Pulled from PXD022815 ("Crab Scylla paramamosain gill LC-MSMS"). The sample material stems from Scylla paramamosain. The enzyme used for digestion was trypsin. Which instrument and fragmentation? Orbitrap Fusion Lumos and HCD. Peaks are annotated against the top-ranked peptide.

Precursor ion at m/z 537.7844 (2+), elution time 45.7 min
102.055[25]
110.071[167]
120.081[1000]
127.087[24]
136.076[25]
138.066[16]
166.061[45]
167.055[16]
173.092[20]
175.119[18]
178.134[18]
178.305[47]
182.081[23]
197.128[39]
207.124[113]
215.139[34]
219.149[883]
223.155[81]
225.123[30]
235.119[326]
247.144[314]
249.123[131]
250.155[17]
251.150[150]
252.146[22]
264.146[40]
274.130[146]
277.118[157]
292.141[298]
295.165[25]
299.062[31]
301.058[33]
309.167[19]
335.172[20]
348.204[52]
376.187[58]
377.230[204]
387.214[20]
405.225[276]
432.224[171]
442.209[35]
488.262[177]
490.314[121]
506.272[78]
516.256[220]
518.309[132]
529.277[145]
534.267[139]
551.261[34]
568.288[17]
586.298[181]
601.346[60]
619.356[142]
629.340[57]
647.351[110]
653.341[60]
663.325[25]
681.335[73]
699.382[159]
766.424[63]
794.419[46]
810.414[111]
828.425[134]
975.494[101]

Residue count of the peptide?
Residues: 9.

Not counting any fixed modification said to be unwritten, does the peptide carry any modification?
None.

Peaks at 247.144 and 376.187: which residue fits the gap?
Subtraction gives 129.043, which matches the residue mass of glutamate (E) (129.043).

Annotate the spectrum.
102.055: imm E, 110.071: imm H, 120.081: imm F, 136.076: imm Y, 182.081: y1, 207.124: PH-28 internal, 219.149: a2, 223.155: HL-28 internal, 235.119: PH internal, 247.144: b2, 249.123: FE-28 internal, 251.150: HL internal, 277.118: FE internal, 292.141: GPH internal, 295.165: y2, 348.204: PHL internal, 376.187: b3, 405.225: LGPH internal, 432.224: y3, 529.277: y4, 586.298: y5, 699.382: y6, 810.414: y7-18, 828.425: y7, 975.494: y8

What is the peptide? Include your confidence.
VFELGPHLY (99%)

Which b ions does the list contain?
b2 and b3.

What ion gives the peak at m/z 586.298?
The ion y5 accounts for m/z 586.298: the last 5 residues (GPHLY), charge 1+.